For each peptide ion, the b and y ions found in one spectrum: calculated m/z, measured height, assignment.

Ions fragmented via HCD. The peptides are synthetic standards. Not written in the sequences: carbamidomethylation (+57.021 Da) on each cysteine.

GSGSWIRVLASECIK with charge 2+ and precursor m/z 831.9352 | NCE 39
145.061(5) [b2]
147.113(100) [y1]
260.197(34) [y2]
420.228(23) [y3]
422.227(9) [b8++]
475.194(10) [b5]
549.270(13) [y4]
707.339(10) [y6]
744.379(27) [b7]
843.447(24) [b8]
956.531(24) [b9]
1027.568(27) [b10]
1114.600(15) [b11]
1243.643(77) [b12]
1403.674(24) [b13]

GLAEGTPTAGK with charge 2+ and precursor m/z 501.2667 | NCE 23
171.113(58) [b2]
204.134(5) [y2]
242.150(41) [b3]
275.171(4) [y3]
371.193(21) [b4]
380.695(2) [y8++]
416.214(62) [y9++]
428.214(4) [b5]
472.756(2) [y10++]
473.272(33) [y5]
529.262(6) [b6]
574.320(12) [y6]
631.341(100) [y7]
760.384(69) [y8]
831.421(92) [y9]

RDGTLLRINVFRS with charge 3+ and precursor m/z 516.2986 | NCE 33
106.050(23) [y1]
262.151(9) [y2]
272.135(29) [b2]
328.690(4) [b6++]
368.211(4) [y6++]
406.741(59) [b7++]
409.219(33) [y3]
430.204(33) [b4]
446.262(4) [y7++]
463.283(12) [b8++]
502.804(6) [y8++]
508.288(35) [y4]
520.304(65) [b9++]
543.289(97) [b5]
559.346(10) [y9++]
569.838(94) [b10++]
609.870(10) [y10++]
622.331(80) [y5]
638.380(100) [y11++]
643.372(90) [b11++]
656.373(29) [b6]
695.894(65) [y12++]
735.415(62) [y6]

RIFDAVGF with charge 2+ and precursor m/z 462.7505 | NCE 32
166.086(87) [y1]
223.108(66) [y2]
270.192(1) [b2]
417.261(2) [b3]
532.288(68) [b4]
603.325(100) [b5]
702.393(54) [b6]
759.415(34) [b7]

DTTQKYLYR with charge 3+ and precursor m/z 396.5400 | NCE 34
175.119(66) [y1]
217.082(18) [b2]
226.137(1) [y3++]
307.668(2) [y4++]
338.182(100) [y2]
371.716(12) [y5++]
435.745(4) [y6++]
446.188(1) [b4]
451.266(83) [y3]
486.269(16) [y7++]
536.793(3) [y8++]
614.330(80) [y4]
737.346(3) [b6]
742.425(44) [y5]
870.483(4) [y6]

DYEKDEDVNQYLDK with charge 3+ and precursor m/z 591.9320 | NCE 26
147.113(11) [y1]
262.140(28) [y2]
279.098(19) [b2]
375.224(19) [y3]
390.698(10) [y6++]
408.140(5) [b3]
440.232(4) [y7++]
448.169(10) [b7++]
536.235(2) [b4]
538.287(40) [y4]
554.725(4) [b9++]
618.754(7) [b10++]
651.262(5) [b5]
666.346(27) [y5]
683.828(7) [y11++]
700.286(2) [b11++]
748.349(31) [y12++]
780.389(72) [y6]
829.881(1) [y13++]
879.457(6) [y7]
895.332(100) [b7]
994.400(16) [b8]
1108.443(4) [b9]
1236.501(2) [b10]
1238.554(4) [y10]